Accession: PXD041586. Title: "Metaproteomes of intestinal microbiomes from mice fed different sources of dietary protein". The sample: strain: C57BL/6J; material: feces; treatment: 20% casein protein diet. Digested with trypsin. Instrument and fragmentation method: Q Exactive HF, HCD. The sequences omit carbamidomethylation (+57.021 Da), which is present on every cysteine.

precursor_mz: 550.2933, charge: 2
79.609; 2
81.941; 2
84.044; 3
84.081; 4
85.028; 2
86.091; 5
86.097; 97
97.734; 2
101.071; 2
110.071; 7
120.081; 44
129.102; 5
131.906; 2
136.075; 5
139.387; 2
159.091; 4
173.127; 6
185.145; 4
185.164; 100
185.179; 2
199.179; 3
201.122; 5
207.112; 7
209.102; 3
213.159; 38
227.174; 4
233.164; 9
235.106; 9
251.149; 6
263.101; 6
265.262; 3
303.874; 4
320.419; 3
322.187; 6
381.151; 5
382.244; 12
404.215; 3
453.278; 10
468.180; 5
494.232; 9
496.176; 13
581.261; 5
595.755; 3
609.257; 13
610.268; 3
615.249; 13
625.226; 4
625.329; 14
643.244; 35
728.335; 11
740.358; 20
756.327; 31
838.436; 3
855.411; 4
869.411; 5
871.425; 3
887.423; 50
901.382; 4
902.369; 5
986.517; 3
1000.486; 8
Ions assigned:
a2+ 185.164
Imm-L/I 86.097
y8+ 887.423
Imm-F 120.081
b2+ 213.159
y7+ 740.358
y6+ 625.329
y3+ 382.244
y4+ 453.278
internal-FD-CO 235.106
Imm-H 110.071
internal-HI 251.149
internal-FD 263.101
internal-AHI 322.187
y8-H2O+ 869.411
internal-GDAH 381.151
y2-H2O+ 227.174
internal-AH 209.102
First choice: VLFDGDAHIL (almost certain, 99%)
PTMs: none | Molecular formula: C51H78N12O15 | Calculated monoisotopic mass: 1098.5710 Da | Bond coverage: 5 of 9 | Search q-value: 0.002 | Cleavage: one end was not made by the enzyme